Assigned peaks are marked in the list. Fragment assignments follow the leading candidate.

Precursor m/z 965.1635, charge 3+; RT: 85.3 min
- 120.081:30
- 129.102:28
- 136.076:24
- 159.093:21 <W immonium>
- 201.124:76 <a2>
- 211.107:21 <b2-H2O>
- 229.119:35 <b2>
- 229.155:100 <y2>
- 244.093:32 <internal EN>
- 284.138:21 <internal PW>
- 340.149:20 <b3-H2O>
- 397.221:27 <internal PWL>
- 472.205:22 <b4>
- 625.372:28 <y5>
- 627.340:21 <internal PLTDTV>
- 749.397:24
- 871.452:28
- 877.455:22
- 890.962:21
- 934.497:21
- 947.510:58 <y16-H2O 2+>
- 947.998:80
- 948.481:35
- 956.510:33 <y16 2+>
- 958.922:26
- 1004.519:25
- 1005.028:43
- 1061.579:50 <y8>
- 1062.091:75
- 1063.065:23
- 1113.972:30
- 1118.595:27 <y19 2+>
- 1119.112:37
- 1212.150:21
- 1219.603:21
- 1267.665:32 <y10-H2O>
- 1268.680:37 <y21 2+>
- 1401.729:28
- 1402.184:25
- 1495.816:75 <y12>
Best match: EVENWNPLTDTVPIHSWIHPWLPL - 0.90
Mods: none
Formula: C138H197N33O36
Precursor mass error: +3.0 ppm
Matched intensity: 52%
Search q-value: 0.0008
Source protein: Tuftelin-interacting protein 11 (TFIP11, Q9UBB9)
Taxon: Homo sapiens
Cleavage: one end was not made by the enzyme

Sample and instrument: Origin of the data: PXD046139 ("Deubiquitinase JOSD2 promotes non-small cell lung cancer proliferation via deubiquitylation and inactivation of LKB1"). Taxon: Homo sapiens. Sample conditions: material: cell lysate affinity pull-down. The proteins were cleaved with trypsin. Instrument: Q Exactive Plus (fragmentation by HCD).